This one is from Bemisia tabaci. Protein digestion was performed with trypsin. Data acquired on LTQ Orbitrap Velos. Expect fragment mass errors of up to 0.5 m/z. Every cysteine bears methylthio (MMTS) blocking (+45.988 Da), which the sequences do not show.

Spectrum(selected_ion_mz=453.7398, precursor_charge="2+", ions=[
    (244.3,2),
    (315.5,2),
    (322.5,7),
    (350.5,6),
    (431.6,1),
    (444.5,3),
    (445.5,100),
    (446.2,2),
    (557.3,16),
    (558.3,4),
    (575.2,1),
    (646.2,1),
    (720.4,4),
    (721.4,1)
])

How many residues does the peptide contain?
7 amino acid residues.

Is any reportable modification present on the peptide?
Negative.

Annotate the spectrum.
244.3,y2+ +PK
444.5,y4+ +EA
557.3,y5+ +I
720.4,y6+ +Y
350.5,b2+ +WY
322.5,a2+
558.3,y5+ 13C
721.4,y6+ 13C

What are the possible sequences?
WYIEAPK 99%

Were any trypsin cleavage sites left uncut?
Zero.

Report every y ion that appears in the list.
y2, y4, y5 and y6.

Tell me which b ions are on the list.
b2.

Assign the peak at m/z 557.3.
The identity of the m/z 557.3 peak is y5+: the last 5 residues (IEAPK), charge 1+.